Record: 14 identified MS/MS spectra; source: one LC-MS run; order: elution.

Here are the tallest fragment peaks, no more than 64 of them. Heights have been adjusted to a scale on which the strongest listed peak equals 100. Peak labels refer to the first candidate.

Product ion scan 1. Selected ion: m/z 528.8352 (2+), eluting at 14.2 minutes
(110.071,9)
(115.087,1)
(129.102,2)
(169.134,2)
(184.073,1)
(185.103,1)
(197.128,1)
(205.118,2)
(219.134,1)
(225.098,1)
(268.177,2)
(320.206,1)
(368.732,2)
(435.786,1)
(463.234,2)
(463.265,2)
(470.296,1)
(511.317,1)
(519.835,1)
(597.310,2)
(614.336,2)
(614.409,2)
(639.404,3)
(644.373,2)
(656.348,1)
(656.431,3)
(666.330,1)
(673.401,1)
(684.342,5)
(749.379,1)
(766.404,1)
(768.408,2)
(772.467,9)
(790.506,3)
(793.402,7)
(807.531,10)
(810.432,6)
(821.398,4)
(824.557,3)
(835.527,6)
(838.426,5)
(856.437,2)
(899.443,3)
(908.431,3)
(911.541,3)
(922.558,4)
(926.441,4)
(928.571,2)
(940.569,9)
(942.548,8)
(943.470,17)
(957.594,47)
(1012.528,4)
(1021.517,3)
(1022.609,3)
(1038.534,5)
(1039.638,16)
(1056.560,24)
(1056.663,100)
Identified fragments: 1056.663 is precursor, 772.467 is y(7), 835.527 is b(7)-NH3, 922.558 is b(8)-NH3, 911.541 is y(8)-NH3, 656.431 is b(5), 639.404 is b(5)-NH3, 928.571 is y(8), 205.118 is y(2), 268.177 is b(2)-NH3, 644.373 is y(6), 368.732 is b(6)-NH3++, 519.835 is precursor-H2O++, 320.206 is b(5)-NH3++, 470.296 is b(8)++
Best match: KRKSRPVSV, probability 0.90
Bonds covered: 6 of 8
From protein: Vascular endothelial growth factor receptor 2 (KDR, P35968)
Location: 1228-1236
Taxon: Homo sapiens

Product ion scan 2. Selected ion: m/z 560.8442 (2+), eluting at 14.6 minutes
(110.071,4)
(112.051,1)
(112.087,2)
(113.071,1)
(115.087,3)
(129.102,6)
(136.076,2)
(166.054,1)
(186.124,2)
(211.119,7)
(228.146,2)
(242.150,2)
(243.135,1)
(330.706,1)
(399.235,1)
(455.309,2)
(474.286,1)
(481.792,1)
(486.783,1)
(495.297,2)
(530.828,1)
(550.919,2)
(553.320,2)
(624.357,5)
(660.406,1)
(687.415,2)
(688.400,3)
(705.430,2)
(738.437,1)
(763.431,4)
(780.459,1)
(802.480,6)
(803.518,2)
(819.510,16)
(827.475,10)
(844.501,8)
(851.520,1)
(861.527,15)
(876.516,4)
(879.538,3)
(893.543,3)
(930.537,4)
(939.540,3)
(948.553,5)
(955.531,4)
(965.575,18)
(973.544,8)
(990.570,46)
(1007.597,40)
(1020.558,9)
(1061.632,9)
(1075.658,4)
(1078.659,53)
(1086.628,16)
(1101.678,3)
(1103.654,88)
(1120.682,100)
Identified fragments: 1120.682 is precursor, 861.527 is b(7), 844.501 is b(7)-NH3, 211.119 is b(2)-NH3, 624.357 is y(5), 876.516 is y(7)-NH3, 763.431 is y(6)-NH3, 110.071 is H immonium, 688.400 is b(6)-NH3, 893.543 is y(7), 112.087 is R-NH3 immonium, 495.297 is b(8)++, 553.320 is y(4), 228.146 is b(2), 687.415 is b(6)-H2O, 705.430 is b(6), 242.150 is y(2)-H2O, 486.783 is b(8)-NH3++, 780.459 is y(6), 243.135 is y(2)-NH3, 399.235 is y(3)-NH3
Best match: ARIRAHRQL, probability 0.90
Bonds covered: 7 of 8
From protein: Stabilin-1 (STAB1, Q9NY15)
Location: 1633-1641
Taxon: Homo sapiens

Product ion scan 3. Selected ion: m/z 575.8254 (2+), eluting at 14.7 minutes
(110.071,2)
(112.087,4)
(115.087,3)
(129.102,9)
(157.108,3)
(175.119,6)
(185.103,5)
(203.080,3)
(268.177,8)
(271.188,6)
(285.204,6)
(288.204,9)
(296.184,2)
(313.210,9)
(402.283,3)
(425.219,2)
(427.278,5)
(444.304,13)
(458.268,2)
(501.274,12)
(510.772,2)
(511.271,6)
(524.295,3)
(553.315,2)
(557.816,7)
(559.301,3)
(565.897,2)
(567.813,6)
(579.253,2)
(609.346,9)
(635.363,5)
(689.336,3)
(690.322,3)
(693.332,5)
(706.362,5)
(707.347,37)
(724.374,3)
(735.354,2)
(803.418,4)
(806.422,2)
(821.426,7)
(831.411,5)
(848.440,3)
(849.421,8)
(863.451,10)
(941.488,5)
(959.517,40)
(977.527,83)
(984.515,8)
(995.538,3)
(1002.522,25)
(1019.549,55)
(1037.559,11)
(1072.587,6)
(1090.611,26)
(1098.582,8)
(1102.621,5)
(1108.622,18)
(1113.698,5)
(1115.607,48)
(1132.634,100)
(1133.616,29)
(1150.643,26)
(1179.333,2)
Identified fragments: 1019.549 is b(8), 707.347 is b(6), 1150.643 is precursor, 1002.522 is b(8)-NH3, 444.304 is y(3), 501.274 is b(8)-H2O++, 863.451 is b(7), 288.204 is y(2), 268.177 is b(2)-NH3, 849.421 is y(7)-NH3, 285.204 is b(2), 427.278 is y(3)-NH3, 112.087 is R-NH3 immonium, 848.440 is y(7)-H2O, 690.322 is b(6)-NH3, 689.336 is b(6)-H2O, 425.219 is y(7)-NH3++
Best match: KRYGSDRRL, probability 0.99
Bonds covered: 4 of 8
From protein: RNA-binding protein 14 (RBM14, Q96PK6)
Location: 600-608
Taxon: Homo sapiens

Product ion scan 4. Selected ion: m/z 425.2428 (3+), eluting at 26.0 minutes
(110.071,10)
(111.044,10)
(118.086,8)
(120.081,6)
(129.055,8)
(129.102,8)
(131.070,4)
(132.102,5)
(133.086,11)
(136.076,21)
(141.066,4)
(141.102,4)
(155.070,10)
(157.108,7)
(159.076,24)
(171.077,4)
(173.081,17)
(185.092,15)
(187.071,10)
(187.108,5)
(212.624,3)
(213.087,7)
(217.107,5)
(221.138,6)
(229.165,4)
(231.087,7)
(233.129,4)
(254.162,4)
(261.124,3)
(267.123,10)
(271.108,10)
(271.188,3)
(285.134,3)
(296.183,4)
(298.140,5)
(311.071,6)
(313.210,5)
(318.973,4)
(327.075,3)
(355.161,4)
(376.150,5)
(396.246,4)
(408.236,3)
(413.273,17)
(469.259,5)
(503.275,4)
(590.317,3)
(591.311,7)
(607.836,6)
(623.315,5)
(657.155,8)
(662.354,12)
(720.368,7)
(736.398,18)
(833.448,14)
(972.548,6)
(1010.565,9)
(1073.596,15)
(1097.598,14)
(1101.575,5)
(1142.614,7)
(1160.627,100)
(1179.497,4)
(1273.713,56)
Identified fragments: 1273.713 is precursor, 136.076 is Y immonium, 736.398 is y(6), 413.273 is a(3), 833.448 is y(7), 157.108 is b(2)++, 1142.614 is b(9), 221.138 is b(3)++, 469.259 is b(7)-NH3++, 132.102 is y(1), 313.210 is b(2), 296.183 is b(2)-NH3, 212.624 is b(3)-NH3++
Best match: RRQPPYRTSL, probability 0.90
Bonds covered: 4 of 9
From protein: THO complex subunit 6 (THOC6, Q86W42)
Location: 115-124
Taxon: Homo sapiens

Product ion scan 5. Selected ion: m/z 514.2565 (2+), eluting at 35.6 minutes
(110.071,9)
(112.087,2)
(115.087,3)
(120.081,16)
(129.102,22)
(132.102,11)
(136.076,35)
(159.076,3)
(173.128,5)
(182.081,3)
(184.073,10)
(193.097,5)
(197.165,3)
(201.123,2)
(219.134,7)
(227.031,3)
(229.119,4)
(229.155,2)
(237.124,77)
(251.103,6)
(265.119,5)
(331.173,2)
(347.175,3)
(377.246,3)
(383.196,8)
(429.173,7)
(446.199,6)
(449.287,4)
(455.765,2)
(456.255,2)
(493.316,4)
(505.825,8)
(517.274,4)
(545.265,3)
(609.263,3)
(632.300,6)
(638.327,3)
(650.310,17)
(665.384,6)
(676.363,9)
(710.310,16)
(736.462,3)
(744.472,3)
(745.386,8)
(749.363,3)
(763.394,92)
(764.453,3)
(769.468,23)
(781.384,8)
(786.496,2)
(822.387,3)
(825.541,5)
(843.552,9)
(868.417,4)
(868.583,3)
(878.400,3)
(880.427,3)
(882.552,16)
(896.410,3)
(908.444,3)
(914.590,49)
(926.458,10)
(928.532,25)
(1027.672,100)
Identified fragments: 763.394 is y(7), 237.124 is a(2), 136.076 is Y immonium, 710.310 is b(6), 132.102 is y(1), 926.458 is y(8), 676.363 is y(6), 745.386 is y(7)-H2O, 219.134 is y(2), 446.199 is int. SSRD, 265.119 is b(2), 868.417 is a(8), 896.410 is b(8), 878.400 is b(8)-H2O, 908.444 is y(8)-H2O, 201.123 is y(2)-H2O, 331.173 is int. SSR, 112.087 is R-NH3 immonium
Best match: TYSSRDVSL, probability 0.99
Bonds covered: 6 of 8
From protein: 182 kDa tankyrase-1-binding protein (TNKS1BP1, Q9C0C2)
Location: 875-883
Taxon: Homo sapiens

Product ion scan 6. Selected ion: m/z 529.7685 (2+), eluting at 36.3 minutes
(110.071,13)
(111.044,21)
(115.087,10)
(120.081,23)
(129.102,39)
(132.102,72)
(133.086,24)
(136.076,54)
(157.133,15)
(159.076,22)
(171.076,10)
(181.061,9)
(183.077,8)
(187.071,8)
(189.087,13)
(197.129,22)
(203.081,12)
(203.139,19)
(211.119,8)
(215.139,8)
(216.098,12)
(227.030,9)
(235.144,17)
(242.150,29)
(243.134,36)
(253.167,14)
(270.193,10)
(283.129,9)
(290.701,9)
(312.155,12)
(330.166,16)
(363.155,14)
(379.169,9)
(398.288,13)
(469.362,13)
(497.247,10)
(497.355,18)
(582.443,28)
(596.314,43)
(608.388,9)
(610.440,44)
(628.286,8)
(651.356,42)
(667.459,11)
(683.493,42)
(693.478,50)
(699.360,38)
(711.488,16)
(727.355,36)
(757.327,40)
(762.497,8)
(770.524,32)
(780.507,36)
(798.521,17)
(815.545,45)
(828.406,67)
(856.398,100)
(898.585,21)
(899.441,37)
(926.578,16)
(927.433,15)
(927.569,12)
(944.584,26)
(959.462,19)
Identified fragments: 856.398 is b(7), 132.102 is y(1), 828.406 is a(7), 596.314 is b(5), 757.327 is int. PRENME, 699.360 is a(6), 899.441 is a(8), 727.355 is b(6), 197.129 is b(2), 203.139 is y(2), 959.462 is y(8), 927.433 is b(8), 497.247 is int. PREN, 628.286 is int. PRENM
Best match: VPRENMEAI, probability 0.99
Bonds covered: 6 of 8
From protein: Actin-like protein 6A (ACTL6A, O96019)
Location: 77-85
Taxon: Homo sapiens
Probable second peptide in the scan: IRKVLTSQL (2+), giving 270.193 is b(2), 398.288 is b(3), 497.355 is b(4), 610.440 is b(5), 711.488 is b(6), 798.521 is b(7), 926.578 is b(8), 944.584 is y(8)

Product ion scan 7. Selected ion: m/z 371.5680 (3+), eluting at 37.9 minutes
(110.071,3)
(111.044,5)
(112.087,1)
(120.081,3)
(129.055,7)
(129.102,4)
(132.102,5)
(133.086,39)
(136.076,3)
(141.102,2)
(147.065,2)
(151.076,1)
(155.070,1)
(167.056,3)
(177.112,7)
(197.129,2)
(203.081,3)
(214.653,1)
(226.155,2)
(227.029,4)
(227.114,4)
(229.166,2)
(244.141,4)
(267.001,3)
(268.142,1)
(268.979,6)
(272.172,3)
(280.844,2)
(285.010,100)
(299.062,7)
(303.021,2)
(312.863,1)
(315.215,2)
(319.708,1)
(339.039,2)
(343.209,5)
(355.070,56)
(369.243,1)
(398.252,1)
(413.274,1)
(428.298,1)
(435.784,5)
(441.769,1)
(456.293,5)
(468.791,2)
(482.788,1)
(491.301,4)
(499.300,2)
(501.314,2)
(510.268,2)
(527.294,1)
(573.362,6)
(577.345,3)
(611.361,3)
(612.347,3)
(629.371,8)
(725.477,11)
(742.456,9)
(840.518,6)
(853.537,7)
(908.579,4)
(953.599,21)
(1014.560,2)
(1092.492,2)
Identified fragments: 725.477 is b(6), 853.537 is b(7), 132.102 is y(1), 456.293 is b(4), 343.209 is b(3), 227.114 is b(2)-NH3, 491.301 is b(8)++, 244.141 is b(2), 315.215 is a(3), 428.298 is a(4), 482.788 is b(8)-NH3++, 112.087 is R-NH3 immonium, 527.294 is y(4)-NH3
Best match: SRVLLRQQL, probability 0.90
Bonds covered: 6 of 8
From protein: Transcription factor E3 (TFE3, P19532)
Location: 112-120
Taxon: Homo sapiens

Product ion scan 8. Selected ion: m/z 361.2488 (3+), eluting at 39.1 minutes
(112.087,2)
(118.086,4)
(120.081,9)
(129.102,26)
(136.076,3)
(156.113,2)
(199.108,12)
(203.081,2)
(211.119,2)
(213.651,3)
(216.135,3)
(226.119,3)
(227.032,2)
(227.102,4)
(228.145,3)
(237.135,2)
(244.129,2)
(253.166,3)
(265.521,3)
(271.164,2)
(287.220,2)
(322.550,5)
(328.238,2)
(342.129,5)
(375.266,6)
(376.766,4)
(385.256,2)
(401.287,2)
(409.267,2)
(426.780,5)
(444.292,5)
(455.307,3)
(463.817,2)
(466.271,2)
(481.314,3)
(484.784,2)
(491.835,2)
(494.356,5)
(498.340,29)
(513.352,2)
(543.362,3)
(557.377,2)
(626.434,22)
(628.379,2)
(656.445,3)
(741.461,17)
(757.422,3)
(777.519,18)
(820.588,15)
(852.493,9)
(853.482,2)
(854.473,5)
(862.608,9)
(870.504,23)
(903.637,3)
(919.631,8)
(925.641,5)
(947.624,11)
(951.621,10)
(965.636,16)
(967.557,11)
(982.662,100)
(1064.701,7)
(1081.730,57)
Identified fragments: 1081.730 is precursor, 777.519 is b(6)-NH3, 947.624 is b(8)-NH3, 951.621 is y(8)-NH3, 444.292 is y(4), 118.086 is y(1), 543.362 is y(5), 253.166 is b(2)-NH3, 656.445 is y(6), 213.651 is b(3)++, 112.087 is R-NH3 immonium, 409.267 is b(3)-NH3
Best match: LRRLVRIGV, probability 0.90
Bonds covered: 4 of 8
From protein: Small ribosomal subunit protein uS4 (RPS9, P46781)
Location: 78-86
Taxon: Homo sapiens
Probable second peptide in the scan: LPEDKPRLI (3+), giving 401.287 is y(3), 498.340 is y(4), 626.434 is y(5), 741.461 is y(6), 870.504 is y(7), 967.557 is y(8)

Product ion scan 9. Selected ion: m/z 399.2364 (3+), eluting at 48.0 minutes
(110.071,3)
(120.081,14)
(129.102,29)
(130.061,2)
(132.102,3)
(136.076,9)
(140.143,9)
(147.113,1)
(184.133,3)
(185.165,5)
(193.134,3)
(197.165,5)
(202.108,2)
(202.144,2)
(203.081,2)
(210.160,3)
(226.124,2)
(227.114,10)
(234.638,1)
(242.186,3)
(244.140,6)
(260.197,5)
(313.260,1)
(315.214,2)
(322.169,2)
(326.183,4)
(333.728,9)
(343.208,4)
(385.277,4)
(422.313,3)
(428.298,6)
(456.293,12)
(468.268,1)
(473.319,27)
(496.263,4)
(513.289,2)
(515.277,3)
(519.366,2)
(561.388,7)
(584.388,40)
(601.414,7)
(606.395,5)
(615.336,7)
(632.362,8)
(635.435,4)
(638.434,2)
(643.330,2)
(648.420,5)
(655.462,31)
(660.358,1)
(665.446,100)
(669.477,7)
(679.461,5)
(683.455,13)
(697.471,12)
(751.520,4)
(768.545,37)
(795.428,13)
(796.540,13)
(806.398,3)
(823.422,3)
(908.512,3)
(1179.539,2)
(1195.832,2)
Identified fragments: 120.081 is F immonium, 795.428 is a(6), 136.076 is Y immonium, 632.362 is a(5), 260.197 is y(2), 496.263 is b(4)-NH3, 823.422 is b(6), 806.398 is b(6)-NH3, 132.102 is y(1), 242.186 is y(2)-H2O, 322.169 is b(5)-NH3++, 513.289 is b(4), 643.330 is b(5)-NH3, 660.358 is b(5)
Best match: KRNNFYIKI, probability 0.90
Bonds covered: 5 of 8
From protein: Band 4.1-like protein 3 (EPB41L3, Q9Y2J2)
Location: 343-351
Taxon: Homo sapiens

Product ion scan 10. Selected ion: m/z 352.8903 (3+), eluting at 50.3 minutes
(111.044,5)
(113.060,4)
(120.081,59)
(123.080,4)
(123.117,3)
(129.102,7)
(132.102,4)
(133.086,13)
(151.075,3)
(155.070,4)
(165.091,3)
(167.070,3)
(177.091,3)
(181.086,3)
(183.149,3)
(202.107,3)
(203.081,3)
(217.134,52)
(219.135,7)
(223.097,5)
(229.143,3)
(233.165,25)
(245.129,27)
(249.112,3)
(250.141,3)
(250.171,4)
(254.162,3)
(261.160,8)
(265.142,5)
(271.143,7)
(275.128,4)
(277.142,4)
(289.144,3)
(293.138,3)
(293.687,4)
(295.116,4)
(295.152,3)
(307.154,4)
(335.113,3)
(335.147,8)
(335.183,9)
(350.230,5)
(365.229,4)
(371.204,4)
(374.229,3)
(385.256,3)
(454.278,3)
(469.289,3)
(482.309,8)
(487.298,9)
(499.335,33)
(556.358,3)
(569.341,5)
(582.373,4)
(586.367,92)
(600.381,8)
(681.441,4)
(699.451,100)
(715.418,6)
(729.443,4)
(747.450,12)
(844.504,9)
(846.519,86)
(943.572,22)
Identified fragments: 699.451 is y(6), 586.367 is y(5), 846.519 is y(7), 120.081 is F immonium, 217.134 is int. PF-CO, 499.335 is y(4), 245.129 is int. PF, 233.165 is int. FL-CO, 943.572 is y(8), 261.160 is int. FL, 482.309 is y(4)-NH3, 569.341 is y(5)-NH3, 350.230 is y(6)++, 681.441 is y(6)-H2O, 293.687 is y(5)++, 250.171 is y(4)++, 454.278 is int. LSPR, 254.162 is int. PR, 469.289 is int. SPRK, 183.149 is a(2), 385.256 is y(3)-NH3
Best match: LPFLSPRKV, probability 0.99
Bonds covered: 5 of 8
From protein: Dihydropyrimidine dehydrogenase [NADP(+)] (DPYD, Q12882)
Location: 388-396
Taxon: Homo sapiens

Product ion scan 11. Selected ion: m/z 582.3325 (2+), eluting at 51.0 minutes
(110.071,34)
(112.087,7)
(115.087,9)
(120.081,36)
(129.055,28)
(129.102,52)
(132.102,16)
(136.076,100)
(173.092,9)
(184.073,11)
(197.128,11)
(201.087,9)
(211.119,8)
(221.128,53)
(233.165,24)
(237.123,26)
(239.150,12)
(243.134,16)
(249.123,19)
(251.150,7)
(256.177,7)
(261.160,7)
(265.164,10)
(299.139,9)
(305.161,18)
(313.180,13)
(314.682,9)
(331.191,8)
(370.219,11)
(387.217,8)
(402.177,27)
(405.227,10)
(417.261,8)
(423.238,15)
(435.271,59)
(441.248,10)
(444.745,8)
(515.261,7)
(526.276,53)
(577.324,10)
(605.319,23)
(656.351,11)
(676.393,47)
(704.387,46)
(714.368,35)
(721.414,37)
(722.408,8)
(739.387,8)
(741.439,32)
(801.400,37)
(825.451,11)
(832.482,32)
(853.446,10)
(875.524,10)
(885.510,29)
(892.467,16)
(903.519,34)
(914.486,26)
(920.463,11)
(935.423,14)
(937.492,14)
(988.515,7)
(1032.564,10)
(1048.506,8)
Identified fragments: 136.076 is Y immonium, 676.393 is a(5), 704.387 is b(5), 903.519 is b(7), 832.482 is b(6), 885.510 is b(7)-H2O, 605.319 is b(4), 132.102 is y(1), 243.134 is y(2)-H2O, 239.150 is b(2)-NH3, 1032.564 is b(8), 875.524 is a(7), 577.324 is a(4), 256.177 is b(2), 112.087 is R-NH3 immonium
Best match: VRYWVKAEL, probability 0.99
Bonds covered: 6 of 8
From protein: Arrestin domain-containing protein 3 (ARRDC3, Q96B67)
Location: 134-142
Taxon: Homo sapiens

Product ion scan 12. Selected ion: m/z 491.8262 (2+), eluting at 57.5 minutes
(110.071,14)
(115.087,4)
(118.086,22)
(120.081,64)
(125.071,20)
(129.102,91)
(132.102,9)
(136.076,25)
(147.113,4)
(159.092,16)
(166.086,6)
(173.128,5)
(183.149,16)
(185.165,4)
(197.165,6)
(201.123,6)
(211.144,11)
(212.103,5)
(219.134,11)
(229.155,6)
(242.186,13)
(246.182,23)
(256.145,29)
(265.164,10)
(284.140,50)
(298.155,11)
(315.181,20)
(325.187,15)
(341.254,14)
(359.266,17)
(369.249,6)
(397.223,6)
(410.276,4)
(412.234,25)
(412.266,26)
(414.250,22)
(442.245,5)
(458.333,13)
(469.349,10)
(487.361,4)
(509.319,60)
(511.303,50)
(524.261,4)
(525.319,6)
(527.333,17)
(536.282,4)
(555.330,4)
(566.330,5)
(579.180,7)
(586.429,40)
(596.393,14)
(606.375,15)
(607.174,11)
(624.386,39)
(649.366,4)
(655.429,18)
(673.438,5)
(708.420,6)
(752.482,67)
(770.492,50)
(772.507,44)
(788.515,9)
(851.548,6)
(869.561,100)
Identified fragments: 869.561 is y(7), 752.482 is int. PWKVLK, 511.303 is int. PWKV, 772.507 is y(6), 586.429 is y(5), 624.386 is b(5), 412.234 is int. PWK, 246.182 is y(2), 118.086 is y(1), 414.250 is int. WKV, 359.266 is y(3), 527.333 is int. WKVL, 183.149 is a(2), 159.092 is W immonium, 606.375 is b(5)-H2O, 341.254 is y(3)-H2O, 596.393 is a(5), 458.333 is y(4), 211.144 is b(2), 469.349 is int. KVLK, 525.319 is b(4), 397.223 is b(3), 229.155 is y(2)-NH3
Best match: IPWKVLKV, probability 0.99
Bonds covered: 7 of 7
From protein: Endonuclease domain-containing 1 protein (ENDOD1, O94919)
Location: 397-404
Taxon: Homo sapiens

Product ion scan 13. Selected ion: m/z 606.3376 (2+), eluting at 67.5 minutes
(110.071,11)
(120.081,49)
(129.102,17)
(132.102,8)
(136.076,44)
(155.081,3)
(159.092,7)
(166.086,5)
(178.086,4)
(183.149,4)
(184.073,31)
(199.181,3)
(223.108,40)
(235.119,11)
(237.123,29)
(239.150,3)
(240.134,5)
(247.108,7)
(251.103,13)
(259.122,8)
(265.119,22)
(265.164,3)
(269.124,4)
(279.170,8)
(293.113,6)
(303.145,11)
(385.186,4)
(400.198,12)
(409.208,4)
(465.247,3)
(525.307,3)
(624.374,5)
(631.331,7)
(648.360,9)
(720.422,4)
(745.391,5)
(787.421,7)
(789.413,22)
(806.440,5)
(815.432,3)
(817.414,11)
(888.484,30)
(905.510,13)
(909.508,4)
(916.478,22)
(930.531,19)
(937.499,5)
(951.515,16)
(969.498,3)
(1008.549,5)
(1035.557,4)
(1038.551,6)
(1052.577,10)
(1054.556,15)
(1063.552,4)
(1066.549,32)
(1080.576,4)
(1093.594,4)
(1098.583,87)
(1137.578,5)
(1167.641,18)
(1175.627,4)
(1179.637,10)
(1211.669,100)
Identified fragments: 1211.669 is precursor, 120.081 is F immonium, 136.076 is Y immonium, 237.123 is a(2), 265.119 is b(2), 916.478 is b(7)-NH3, 930.531 is y(7)-NH3, 817.414 is b(6)-NH3, 1052.577 is a(8), 648.360 is b(5), 132.102 is y(1), 279.170 is y(2), 159.092 is W immonium, 247.108 is b(2)-H2O, 631.331 is b(5)-NH3, 409.208 is b(6)-NH3++, 720.422 is y(5), 1063.552 is b(8)-NH3, 1093.594 is y(8)-NH3, 1080.576 is b(8)
Best match: TYARRWVFL, probability 0.98
Bonds covered: 5 of 8
From protein: Solute carrier family 49 member A3 (SLC49A3, Q6UXD7)
Location: 25-33
Taxon: Homo sapiens

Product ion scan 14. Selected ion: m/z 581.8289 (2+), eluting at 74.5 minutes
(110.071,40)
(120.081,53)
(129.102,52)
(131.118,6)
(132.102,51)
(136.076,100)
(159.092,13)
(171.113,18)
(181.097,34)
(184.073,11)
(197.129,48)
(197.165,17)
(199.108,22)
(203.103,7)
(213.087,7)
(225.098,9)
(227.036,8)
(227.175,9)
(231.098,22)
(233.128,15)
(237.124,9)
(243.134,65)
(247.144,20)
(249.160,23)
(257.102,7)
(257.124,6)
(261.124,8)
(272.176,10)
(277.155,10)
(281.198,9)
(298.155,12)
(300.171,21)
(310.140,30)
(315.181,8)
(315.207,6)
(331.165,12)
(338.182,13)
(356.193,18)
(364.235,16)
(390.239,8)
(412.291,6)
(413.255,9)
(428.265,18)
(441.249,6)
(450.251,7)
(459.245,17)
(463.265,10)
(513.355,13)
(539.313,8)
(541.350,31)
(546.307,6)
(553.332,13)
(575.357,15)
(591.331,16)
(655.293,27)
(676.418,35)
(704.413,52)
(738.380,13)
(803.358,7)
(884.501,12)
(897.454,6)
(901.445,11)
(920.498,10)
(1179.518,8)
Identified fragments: 136.076 is Y immonium, 243.134 is y(2)-H2O, 704.413 is b(5), 132.102 is y(1), 676.418 is a(5), 541.350 is b(4), 428.265 is b(3), 459.245 is y(4), 159.092 is W immonium, 513.355 is a(4), 884.501 is b(7)-H2O, 298.155 is b(2)-NH3, 413.255 is int. WLL, 390.239 is int. LLY, 315.181 is b(2)
Best match: KWLLYPTEI, probability 0.99
Bonds covered: 5 of 8
From protein: Integrin alpha-3 (ITGA3, P26006)
Location: 828-836
Taxon: Homo sapiens

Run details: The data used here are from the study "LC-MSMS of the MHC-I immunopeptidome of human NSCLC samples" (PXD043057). Sample organism: Homo sapiens. Proteogenomic study of the MHC class I immunopeptidome of primary non-small cell lung cancer tumors, using sample-specific RNA-seq databases to identify MHC I-associated peptides and classify them as mutated or unmutated tumor antigens. All runs are tumor samples from individual patients, some injected twice, with no treatment or control groups. Experimental condition: material: lung tumor tissue; clinical group: non-small cell lung carcinoma; extract: MHC class I immunoprecipitation (W6/32), eluted peptides. Enzyme field: none; sample not digested. The spectra were recorded on orbitrap.